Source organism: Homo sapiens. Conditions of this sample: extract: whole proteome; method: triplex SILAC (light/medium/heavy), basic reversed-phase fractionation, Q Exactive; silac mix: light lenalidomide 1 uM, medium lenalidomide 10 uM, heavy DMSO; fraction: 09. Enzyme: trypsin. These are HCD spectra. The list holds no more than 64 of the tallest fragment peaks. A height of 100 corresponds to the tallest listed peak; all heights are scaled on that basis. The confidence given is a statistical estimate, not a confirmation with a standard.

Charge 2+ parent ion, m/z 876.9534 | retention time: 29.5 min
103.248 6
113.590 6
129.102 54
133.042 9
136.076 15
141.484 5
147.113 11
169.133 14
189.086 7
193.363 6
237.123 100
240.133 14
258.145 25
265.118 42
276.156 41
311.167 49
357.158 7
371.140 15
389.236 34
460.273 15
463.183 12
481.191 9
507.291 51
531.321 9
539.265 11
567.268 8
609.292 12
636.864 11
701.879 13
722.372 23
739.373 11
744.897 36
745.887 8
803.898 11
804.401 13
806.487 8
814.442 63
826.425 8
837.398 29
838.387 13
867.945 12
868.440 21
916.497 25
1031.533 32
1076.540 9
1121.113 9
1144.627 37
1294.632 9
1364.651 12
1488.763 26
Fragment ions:
237.123: a2
129.102: y1-H2O
265.118: b2
276.156: y2
1144.627: y10
744.897: y13²⁺
389.236: y3
1031.533: y9
837.398: b7
1488.763: y13
916.497: y8
258.145: y2-H2O
722.372: b6
868.440: precursor-NH3²⁺
460.273: y4
136.076: Y immonium
804.401: b14²⁺ isotope
609.292: b5
1364.651: b12
867.945: precursor-H2O²⁺
463.183: b4-H2O
636.864: y11²⁺
739.373: b13²⁺
803.898: b14²⁺
147.113: y1
539.265: b9-NH3²⁺
531.321: y5
481.191: b4
1076.540: b9-H2O
826.425: y14²⁺
Proposed peptide: TYSEKLDKEQAALEK
Est. probability: 99%
Other possibilities: none
Modified residues: none
Theoretical neutral mass: 1751.8941 Da
From protein: Coiled-coil domain-containing protein 93 (CCDC93, Q567U6)
Taxon: Homo sapiens
Measured neutral mass: 1751.892 Da
Order taken from the database: S3-E4, K8-Q10